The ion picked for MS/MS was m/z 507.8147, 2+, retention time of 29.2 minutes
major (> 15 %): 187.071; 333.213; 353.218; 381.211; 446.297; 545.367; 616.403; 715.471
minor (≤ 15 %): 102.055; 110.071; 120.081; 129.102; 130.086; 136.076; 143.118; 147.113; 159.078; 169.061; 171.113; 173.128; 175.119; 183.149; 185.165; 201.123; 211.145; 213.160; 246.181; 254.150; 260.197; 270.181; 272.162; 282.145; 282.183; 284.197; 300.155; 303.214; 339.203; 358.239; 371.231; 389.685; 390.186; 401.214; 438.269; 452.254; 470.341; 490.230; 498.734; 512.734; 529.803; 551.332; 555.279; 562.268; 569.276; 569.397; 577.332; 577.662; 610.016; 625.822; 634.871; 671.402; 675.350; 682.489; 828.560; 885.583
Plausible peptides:
1. EGLVAVISVK, 99%
Modified residues: none
Mass error: +2.7 ppm
Intensity explained: 73%
Source protein: DNA gyrase subunit B (gyrB, B2URM5)
Position in protein: 348-357
Protein's organism: Akkermansia muciniphila
Precursor neutral mass: 1013.615 Da
Assigned peaks:
147.113 → y1
246.181 → y2
333.213 → y3
446.297 → y4
545.367 → y5
616.403 → y6
715.471 → y7
358.239 → y7++
828.560 → y8
885.583 → y9
187.071 → b2
300.155 → b3
129.102 → y1-H2O
130.086 → y1-NH3
169.061 → b2-H2O
282.145 → b3-H2O
381.211 → b4-H2O
452.254 → b5-H2O
102.055 → a1
159.078 → a2
272.162 → a3
143.118 → int. GL-CO
171.113 → int. GL
173.128 → int. IS-CO
185.165 → int. LV-CO
201.123 → int. IS
213.160 → int. LV
270.181 → int. GLV
284.197 → int. LVA
371.231 → int. AVIS

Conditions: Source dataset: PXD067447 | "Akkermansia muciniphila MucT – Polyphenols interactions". The sample originates from Akkermansia muciniphila ATCC BAA-835. The sample: strain: MucT (ATCC BAA-835); material: cells; medium: basal medium; treatment: vehicle control; time: 12 h. Digestion: trypsin. Fragmentation by HCD; spectra measured on Orbitrap Exploris 480.